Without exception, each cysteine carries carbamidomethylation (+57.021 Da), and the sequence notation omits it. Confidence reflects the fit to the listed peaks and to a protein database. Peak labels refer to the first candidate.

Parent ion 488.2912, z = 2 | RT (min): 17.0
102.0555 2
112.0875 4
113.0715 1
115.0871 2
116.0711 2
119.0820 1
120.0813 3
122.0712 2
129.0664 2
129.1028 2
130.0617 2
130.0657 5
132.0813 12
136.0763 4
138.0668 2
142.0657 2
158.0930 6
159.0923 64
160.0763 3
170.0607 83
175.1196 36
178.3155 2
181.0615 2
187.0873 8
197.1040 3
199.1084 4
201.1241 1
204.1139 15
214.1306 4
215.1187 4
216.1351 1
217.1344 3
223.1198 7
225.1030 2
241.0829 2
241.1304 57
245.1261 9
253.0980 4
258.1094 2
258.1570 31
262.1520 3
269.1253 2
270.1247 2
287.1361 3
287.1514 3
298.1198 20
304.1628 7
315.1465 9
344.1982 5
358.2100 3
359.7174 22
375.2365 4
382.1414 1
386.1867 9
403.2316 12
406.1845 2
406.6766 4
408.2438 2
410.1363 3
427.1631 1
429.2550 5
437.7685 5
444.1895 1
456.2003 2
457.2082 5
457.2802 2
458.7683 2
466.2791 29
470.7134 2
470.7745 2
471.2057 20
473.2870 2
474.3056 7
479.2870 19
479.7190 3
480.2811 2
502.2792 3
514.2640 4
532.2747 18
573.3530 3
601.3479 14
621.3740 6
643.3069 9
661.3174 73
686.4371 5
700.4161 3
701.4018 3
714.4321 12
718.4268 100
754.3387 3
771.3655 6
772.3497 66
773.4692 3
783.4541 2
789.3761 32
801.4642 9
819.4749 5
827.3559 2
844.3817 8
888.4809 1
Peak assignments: {"y1 +R": 175.1196, "y2 +S": 262.1520, "y3 +I": 375.2365, "y4 +V": 474.3056, "y5 +F": 621.3740, "y6 +P": 718.4268, "y6++": 359.7174, "y7++ +R": 437.7685, "b2 +TR": 258.1570, "b4 +PF": 502.2792, "b5 +V": 601.3479, "b6 +I": 714.4321, "b7 +S": 801.4642, "y1-NH3": 158.0930, "y2-NH3": 245.1261, "y3-NH3": 358.2100, "y4-NH3": 457.2802, "y6-H2O": 700.4161, "y6-NH3": 701.4018, "y7-NH3++": 429.2550, "b2-NH3": 241.1304, "b7-H2O": 783.4541, "a5": 573.3530, "a6": 686.4371, "a7": 773.4692, "prec-H2O++": 479.2870, "int PFV": 344.1982, "imm(R-NH3)": 112.0875, "imm(F)": 120.0813}
Best match: TRPFVISR, probability 0.99
Formula: C44H74N14O11 | Calculated mass: 974.5661 Da | Error: +1.7 ppm | Cleavages seen: 7 of 7 | Organism: Homo sapiens | Specificity: one end was not made by the enzyme

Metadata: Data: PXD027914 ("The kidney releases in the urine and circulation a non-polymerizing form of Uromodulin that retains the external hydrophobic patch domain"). The sample was prepared from Homo sapiens. Sample details: method: Orbitrap Fusion Lumos, trypsin digest, EThcD. For digestion, trypsin was used. Fragmentation | HCD.